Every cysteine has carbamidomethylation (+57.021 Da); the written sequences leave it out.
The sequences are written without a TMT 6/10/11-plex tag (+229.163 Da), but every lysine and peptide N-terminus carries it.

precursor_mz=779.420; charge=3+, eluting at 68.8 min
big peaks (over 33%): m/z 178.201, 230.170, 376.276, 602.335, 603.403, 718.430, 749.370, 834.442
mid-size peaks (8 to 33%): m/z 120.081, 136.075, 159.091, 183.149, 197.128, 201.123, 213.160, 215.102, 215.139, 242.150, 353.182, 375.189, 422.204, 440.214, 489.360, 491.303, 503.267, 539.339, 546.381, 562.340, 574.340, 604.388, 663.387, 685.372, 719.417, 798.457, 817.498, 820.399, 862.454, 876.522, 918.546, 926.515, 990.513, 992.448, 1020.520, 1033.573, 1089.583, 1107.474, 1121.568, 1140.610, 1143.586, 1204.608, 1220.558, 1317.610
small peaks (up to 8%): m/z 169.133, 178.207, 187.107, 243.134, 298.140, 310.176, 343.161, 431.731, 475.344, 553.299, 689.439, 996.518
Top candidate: EGSVM(+15.99)LQVDVDTVN(+0.98)GGLK, probability 0.98
Formula: C94[13C]8H172N22[15N]2O35S
Intensity explained: 55%
Bond coverage: 15 of 17
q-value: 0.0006
From protein: Selenium-binding protein 2 (Selenbp2, Q63836)
Residues: 420-437
Organism: Mus musculus
Identified fragments:
y1 +K: 376.276
y2 +L: 489.360
y3 +G: 546.381
y4 +G: 603.403
y5 +N(+0.98): 718.430
y6 +V: 817.498
y7 +T: 918.546
y8 +D: 1033.573
b3 +EGS: 503.267
b4 +V: 602.335
b5 +M(+15.99): 749.370
b6 +L: 862.454
b7 +Q: 990.513
b8 +V: 1089.583
b9 +D: 1204.608
b5-CH4SO: 685.372
b6-CH4SO: 798.457
b7-CH4SO: 926.515
b9-CH4SO: 1140.610
a4: 574.340
SV internal: 187.107
TV internal: 201.123
VD internal: 215.102
LQ internal: 242.150
QVD internal: 343.161
tag ion: 230.170

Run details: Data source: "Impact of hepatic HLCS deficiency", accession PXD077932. This sample is of Mus musculus origin. The sample: run type: fraction series; material: liver; genotype: Hlcs floxed; time: 24 h fasted; tmt mix: eGFP-injected control and iCre-injected Hlcs liver knockout; fraction: 16. Digestion of the proteins employed trypsin. Spectra were recorded on Orbitrap Fusion Lumos using HCD fragmentation.